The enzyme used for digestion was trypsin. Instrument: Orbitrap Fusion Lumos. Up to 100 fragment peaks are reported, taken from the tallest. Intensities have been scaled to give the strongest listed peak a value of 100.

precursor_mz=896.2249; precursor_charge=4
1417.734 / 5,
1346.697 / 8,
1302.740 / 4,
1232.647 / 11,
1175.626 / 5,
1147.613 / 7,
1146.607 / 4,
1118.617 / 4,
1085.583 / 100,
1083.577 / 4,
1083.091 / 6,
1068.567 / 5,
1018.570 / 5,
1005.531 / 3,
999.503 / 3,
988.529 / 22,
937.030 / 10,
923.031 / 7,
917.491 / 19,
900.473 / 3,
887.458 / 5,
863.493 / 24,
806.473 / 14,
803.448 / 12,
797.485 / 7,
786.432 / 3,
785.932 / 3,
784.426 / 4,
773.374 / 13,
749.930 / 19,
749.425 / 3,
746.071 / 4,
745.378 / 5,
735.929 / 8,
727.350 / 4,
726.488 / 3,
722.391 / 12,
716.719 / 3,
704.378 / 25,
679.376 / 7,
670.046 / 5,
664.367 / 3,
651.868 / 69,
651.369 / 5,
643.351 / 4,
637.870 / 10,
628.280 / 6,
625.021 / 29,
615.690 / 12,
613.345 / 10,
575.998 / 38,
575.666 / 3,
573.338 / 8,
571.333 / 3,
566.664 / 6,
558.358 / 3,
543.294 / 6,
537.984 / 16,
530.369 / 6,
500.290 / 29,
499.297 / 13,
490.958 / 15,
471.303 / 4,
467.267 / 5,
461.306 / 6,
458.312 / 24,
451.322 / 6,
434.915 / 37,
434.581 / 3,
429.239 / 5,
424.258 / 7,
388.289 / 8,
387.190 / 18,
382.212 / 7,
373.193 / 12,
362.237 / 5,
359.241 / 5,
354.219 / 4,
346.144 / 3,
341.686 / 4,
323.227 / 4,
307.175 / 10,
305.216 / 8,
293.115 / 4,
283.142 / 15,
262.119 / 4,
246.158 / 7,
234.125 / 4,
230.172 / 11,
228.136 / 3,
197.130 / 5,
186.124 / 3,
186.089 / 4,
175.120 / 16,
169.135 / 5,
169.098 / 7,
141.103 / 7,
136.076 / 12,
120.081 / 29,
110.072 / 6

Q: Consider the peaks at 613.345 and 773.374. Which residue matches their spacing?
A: Spacing 160.029 -> cysteine (C) with carbamidomethylation, residue mass 160.031.

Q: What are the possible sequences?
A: (tmtpro)-GHNC(cam)PK(tmtpro)PVLNFYEANFPANVMDVIAR
Posterior probability: 99%

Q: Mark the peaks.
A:
y1+	175.12
y2+	246.16
y3+	359.24
y4+	458.31
y5+	573.34
y6+	704.38
y7+	803.45
y8+	917.49
y9+	988.53
y10+	1085.58
y10++	543.29
y11+	1232.65
y12+	1346.70
y13+	1417.73
b1+	362.24
b2+	499.30
b3+	613.35
b3++	307.18
b4+	773.37
b4++	387.19
b6+	1302.74
b6++	651.87
b6+++	434.92
b7+++	467.27
b8++	749.93
b8+++	500.29
b9++	806.47
b9+++	537.98
b10++	863.49
b10+++	576.00
b11++	937.03
b11+++	625.02
b12++	1018.57
b12+++	679.38
b13++	1083.09
b13+++	722.39
b14+++	746.07
b15++	1175.63
y8-NH3+	900.47
y10-NH3+	1068.57
b6-NH3++	643.35
a2+	471.30
a4+	745.38
internal PA-CO	141.10
internal PA	169.10
internal PV-CO	169.14
internal AN	186.09
internal PV	197.13
internal LN	228.14
internal NF-CO	234.13
internal NF	262.12
internal PAN	283.14
internal YE	293.12
internal VMD	346.14
internal PANV	382.21
internal PVLN	424.26
internal PK(tmtpro)	530.37
internal PANVMD	628.28
internal PK(tmtpro)PV	726.49
Imm-H	110.07
Imm-F	120.08
Imm-Y	136.08
tag ion	305.22